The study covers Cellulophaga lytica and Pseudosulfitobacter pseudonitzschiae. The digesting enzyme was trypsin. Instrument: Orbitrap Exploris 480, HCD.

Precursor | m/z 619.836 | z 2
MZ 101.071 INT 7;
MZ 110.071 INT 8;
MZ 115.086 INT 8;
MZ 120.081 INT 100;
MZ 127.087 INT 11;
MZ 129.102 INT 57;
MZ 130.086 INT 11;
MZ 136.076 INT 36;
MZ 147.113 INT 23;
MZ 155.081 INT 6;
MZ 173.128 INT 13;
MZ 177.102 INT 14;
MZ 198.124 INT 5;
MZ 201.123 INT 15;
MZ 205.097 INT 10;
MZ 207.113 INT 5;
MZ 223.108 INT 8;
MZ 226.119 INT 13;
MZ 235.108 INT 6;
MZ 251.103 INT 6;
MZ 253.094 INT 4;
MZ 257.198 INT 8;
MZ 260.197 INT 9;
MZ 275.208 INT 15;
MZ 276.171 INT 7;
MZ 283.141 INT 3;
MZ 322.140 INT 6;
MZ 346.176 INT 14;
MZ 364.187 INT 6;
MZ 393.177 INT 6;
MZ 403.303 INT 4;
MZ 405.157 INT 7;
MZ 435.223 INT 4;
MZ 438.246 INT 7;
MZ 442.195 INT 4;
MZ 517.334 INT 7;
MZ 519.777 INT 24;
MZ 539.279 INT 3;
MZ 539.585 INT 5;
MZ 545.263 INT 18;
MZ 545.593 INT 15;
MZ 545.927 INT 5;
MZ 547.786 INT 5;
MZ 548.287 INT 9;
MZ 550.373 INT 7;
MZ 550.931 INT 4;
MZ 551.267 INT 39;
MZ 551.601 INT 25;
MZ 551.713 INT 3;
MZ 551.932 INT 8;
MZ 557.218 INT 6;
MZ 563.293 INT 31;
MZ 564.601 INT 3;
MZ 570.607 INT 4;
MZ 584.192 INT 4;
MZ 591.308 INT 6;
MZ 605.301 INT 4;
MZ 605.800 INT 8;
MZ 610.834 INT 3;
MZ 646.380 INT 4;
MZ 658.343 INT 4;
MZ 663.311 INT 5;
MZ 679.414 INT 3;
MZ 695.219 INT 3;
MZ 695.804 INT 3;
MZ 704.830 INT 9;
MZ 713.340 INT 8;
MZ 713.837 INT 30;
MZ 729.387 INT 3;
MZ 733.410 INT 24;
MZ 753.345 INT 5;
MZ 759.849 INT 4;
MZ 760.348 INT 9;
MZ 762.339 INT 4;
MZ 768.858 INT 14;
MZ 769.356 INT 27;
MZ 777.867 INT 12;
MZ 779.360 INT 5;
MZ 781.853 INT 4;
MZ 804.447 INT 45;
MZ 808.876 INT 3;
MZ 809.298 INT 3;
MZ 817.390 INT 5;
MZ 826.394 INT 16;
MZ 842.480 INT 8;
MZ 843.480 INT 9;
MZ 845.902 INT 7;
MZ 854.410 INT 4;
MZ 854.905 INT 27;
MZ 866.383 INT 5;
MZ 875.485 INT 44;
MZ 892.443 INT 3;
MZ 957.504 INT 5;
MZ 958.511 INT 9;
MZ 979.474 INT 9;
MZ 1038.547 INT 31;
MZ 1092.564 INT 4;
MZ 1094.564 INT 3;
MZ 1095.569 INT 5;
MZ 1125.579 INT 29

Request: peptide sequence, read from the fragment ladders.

With a charge of 2+, the precursor at m/z 619.836 amounts to 1237.657 Da as a neutral molecule.

The y series goes from the C-terminus, and its starting value is water plus a proton (19.018):
y1 147.113: +128.095 = K
y2 260.197: +113.084 = L/I
y4 517.334: +257.137 = tentatively E + K, or R + T, order unknown
y5 646.380: +129.046 = E
y6 733.410: +87.030 = S
y7 804.447: +71.037 = A
y8 875.485: +71.038 = A
y9 1038.547: +163.062 = Y
y10 1125.579: +87.032 = S
Spacing between the final y ion and MH+: 113.09 = L/I

b ladder, starting at 1.007 for a proton, read from the N-terminus:
b2 201.123: +200.116 = tentatively L/I + S, or T + V, order unknown
b3 364.187: +163.064 = Y
b4 435.223: +71.036 = A
b 979.474: +544.251 = residues left unassigned
b 1092.564: +113.090 = L/I
Subtract the last b ion from the whole peptide (MH+, less water): 128.09 = K

Reading, N- to C-terminus: LSYAASE<257.137>LK (unresolved stretches are given as masses). L stands for leucine or isoleucine, which have the same mass.

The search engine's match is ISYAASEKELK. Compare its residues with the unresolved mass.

Gap 257.137 -> KE (257.138)
Calculated mass 1237.655 Da; observed 1237.657 Da.

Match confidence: 0.99
Marked peaks:
147.11	y1
260.20	y2
517.33	y4
646.38	y5
733.41	y6
804.45	y7
875.49	y8
438.25	y8(2+)
1038.55	y9
519.78	y9(2+)
1125.58	y10
563.29	y10(2+)
201.12	b2
364.19	b3
435.22	b4
979.47	b9
1092.56	b10
129.10	y1-H2O
130.09	y1-NH3
346.18	b3-H2O
173.13	a2
610.83	precursor-H2O(2+)
322.14	int. SYA
393.18	int. SYAA
136.08	imm(Y)
Further peaks fit a co-eluting peptide: FGPQTDDHDYEFKKK [z=3] - b2 205.10, y2 275.21, y3 403.30, y4 550.37, y5 679.41, y6 842.48, y7 957.50, y8 1094.56